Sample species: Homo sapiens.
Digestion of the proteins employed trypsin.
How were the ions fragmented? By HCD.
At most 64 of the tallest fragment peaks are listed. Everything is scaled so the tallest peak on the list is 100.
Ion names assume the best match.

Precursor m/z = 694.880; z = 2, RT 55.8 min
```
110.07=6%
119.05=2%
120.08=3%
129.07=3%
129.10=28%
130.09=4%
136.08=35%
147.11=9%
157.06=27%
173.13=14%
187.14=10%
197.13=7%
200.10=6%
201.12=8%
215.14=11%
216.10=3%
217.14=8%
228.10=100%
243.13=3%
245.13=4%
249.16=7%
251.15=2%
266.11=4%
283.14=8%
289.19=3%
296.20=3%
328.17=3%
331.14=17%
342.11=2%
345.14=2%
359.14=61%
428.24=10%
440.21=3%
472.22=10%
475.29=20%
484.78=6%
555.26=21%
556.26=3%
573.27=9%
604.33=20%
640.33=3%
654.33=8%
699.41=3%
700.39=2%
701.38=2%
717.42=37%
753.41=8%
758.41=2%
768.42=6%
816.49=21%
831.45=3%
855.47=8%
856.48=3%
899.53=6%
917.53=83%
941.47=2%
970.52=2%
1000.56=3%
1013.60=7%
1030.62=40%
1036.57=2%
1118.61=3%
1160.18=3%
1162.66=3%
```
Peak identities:
y_1 +K	147.11
y_4 +NTI	475.29
y_5 +E	604.33
y_6 +L	717.42
y_7 +V	816.49
y_8 +T	917.53
y_9 +I	1030.62
b_1 +[+42.0106]-N	157.06
b_2 +A	228.10
b_3 +M	359.14
b_4 +I	472.22
b_5 +T	573.27
y_1-18	129.10
y_1-17	130.09
y_6-18	699.41
y_6-17	700.39
y_9-17	1013.60
b_3-17	342.11
b_5-18	555.26
b_6-18	654.33
a_1	129.07
a_2	200.10
a_3	331.14
internal TV-28	173.13
internal IT-28	187.14
internal IT-18	197.13
internal TV	201.12
internal IT	215.14
internal NT	216.10
internal MI-28	217.14
internal LE	243.13
internal MI	245.13
internal ENT	345.14
Shortlist: {"[+42.0106]-NAMITVLENTIK": "99%"}
Modifications: acetylation on the N-terminus
Calculated monoisotopic mass: 1387.7381 Da
Explained intensity: 79%
Bond coverage: 9 of 11
Taxon: Homo sapiens
Precursor neutral mass: 1387.745 Da
Order taken from the database: N9-I11